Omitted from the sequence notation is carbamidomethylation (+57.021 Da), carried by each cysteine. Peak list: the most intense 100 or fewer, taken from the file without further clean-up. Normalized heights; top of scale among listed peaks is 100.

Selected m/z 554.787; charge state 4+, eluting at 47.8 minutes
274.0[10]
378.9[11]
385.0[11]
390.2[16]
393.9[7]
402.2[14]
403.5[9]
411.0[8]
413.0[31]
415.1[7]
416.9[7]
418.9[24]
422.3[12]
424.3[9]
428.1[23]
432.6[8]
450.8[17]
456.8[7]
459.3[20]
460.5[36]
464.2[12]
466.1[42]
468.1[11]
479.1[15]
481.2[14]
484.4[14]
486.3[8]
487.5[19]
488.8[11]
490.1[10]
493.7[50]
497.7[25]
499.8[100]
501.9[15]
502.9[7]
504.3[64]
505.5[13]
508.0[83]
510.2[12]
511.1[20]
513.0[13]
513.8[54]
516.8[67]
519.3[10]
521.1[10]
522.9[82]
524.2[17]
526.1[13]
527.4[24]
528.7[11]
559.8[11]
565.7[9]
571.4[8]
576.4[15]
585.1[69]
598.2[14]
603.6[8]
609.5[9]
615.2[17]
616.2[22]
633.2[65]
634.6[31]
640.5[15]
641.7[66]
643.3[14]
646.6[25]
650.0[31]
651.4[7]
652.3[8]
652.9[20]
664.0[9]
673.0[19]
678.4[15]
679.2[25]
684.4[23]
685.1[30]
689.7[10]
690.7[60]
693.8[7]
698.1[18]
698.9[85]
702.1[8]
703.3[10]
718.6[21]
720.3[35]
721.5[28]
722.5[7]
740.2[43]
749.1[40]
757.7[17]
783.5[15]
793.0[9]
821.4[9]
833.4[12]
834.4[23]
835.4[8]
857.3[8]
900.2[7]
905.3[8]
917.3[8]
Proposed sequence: VQRISDKVNQLNTSENKNE
Est. probability: 99%
Intensity explained: 31%
Cleavages seen: 9 of 18
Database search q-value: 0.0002
Organism: Schizosaccharomyces pombe
Observed mass: 2215.119 Da
Residues whose order the peaks leave open: V1-N9, K17-N18
Annotation: 390.2 is y3; 466.1 is b12^3; 486.3 is y4-18; 499.8 is b13^3; 504.3 is y4; 521.1 is b9^2; 585.1 is b10^2; 633.2 is y5; 641.7 is b11^2; 690.7 is b18^3; 698.9 is b12^2; 720.3 is y6; 749.1 is b13^2; 821.4 is y7; 917.3 is y16^2 or y8-18

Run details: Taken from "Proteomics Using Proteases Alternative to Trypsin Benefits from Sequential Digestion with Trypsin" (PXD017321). The sample was prepared from Schizosaccharomyces pombe OY26. The measurements used LTQ Orbitrap Elite as the mass spectrometer and CID for fragmentation. The fragment scans are low resolution (about ±0.5 m/z).